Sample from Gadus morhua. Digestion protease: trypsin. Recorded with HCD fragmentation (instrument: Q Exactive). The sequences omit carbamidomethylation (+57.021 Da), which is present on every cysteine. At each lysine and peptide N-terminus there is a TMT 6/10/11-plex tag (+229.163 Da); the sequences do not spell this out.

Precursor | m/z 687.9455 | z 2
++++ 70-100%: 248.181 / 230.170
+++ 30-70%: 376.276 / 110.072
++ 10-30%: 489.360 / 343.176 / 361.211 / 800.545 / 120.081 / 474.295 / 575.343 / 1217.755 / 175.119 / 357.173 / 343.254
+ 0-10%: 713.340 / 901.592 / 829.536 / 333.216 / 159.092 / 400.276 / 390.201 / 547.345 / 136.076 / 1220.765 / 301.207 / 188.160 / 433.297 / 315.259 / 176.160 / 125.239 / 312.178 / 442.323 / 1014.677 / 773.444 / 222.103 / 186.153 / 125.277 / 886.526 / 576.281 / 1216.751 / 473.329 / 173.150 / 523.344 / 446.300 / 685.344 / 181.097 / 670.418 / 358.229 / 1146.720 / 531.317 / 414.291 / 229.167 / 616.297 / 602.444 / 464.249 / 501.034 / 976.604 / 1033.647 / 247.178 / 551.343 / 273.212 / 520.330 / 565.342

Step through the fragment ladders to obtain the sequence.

In neutral form, the 2+ precursor at m/z 687.9455 has a mass of 1373.876 Da.

Series: y; read from: C-terminus; start: water plus a proton (19.018):
y1 376.276: +357.258 = K(+229.16)
y2 489.360: +113.084 = L/I
y3 602.444: +113.084 = L/I
y5 800.545: +198.101 = tentatively P + T, order unknown
y6 901.592: +101.047 = T
y7 1014.677: +113.085 = L/I
Taking the last y ion from MH+ leaves 360.21 = M with the terminal +229.16

b-ion ladder, read starting at the N-terminus, from a single proton (1.007):
b1 361.211: +360.204 = M with the terminal +229.16
b2 474.295: +113.084 = L/I
b3 575.343: +101.048 = T
b5 773.444: +198.101 = tentatively P + T, order unknown
b6 886.526: +113.082 = L/I
Spacing between the final b ion and MH+ minus water: 470.35 = tentatively K(+229.16) + L/I, order unknown

Together the steps give MLT<gap 198.101>LLK, with each open stretch written as its mass. Any L could be I.

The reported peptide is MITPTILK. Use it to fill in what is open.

198.101 = PT (calculated 198.100)
Total: 1373.872 Da calculated, 1373.876 Da from the precursor.

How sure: 99%
Assigned peaks:
mz,ion
230.170,cleaved tag
376.276,y1
489.360,y2
361.211,b1
800.545,y5
474.295,b2
575.343,b3
901.592,y6
333.216,a1
547.345,a3
1014.677,y7
773.444,b5
886.526,b6
446.300,a2
602.444,y3